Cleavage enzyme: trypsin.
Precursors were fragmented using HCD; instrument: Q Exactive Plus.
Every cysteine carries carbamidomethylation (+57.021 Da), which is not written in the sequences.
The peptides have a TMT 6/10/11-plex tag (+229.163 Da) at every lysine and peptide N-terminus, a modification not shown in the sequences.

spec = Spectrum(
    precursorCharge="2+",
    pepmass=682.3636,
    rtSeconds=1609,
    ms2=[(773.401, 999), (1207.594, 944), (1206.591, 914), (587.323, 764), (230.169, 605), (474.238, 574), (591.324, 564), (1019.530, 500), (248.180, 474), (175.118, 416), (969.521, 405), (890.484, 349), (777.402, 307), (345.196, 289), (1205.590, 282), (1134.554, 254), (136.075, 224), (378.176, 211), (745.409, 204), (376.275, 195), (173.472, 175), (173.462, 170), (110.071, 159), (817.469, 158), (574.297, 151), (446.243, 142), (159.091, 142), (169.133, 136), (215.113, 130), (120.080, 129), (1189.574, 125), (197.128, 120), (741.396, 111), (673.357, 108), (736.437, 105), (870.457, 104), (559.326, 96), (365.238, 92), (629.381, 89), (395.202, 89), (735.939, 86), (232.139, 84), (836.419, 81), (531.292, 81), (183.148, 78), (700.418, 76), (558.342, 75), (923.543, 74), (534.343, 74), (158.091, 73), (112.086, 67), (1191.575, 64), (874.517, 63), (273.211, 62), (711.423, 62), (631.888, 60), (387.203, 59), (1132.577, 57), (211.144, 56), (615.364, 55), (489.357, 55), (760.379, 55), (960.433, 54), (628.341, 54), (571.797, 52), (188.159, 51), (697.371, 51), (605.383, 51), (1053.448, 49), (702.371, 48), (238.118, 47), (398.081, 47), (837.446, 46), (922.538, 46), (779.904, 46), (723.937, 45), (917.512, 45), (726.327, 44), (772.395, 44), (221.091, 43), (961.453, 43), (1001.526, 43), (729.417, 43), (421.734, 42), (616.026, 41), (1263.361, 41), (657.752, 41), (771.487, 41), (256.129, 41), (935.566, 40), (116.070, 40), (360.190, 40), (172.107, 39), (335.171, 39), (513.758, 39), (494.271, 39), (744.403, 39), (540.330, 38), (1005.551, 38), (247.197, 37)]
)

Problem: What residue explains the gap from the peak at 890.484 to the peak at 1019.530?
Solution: The peaks are 129.046 apart, matching glutamate (E) with residue mass 129.043.

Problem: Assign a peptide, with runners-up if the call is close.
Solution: DELWPVYGR
Est. probability: 99%

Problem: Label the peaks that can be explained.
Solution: 773.401 b4, 587.323 b3, 230.169 intact tag, 474.238 b2, 591.324 y5, 1019.530 y8, 175.118 y1, 969.521 b6, 890.484 y7, 777.402 y6, 345.196 b1, 136.075 immonium Y, 378.176 y3-NH3, 745.409 a4, 574.297 y5-NH3, 446.243 a2, 159.091 immonium W, 169.133 PV-CO internal, 215.113 y2-NH3, 197.128 PV internal, 673.357 prec-H2O++, 870.457 b5, 559.326 a3, 395.202 y3, 232.139 y2, 158.091 y1-NH3, 112.086 immonium R-NH3, 1132.577 b7, 760.379 y6-NH3, 221.091 YG internal, 1001.526 y8-H2O, 360.190 PVY internal, 494.271 y4

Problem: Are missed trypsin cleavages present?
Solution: Missed cleavages: none.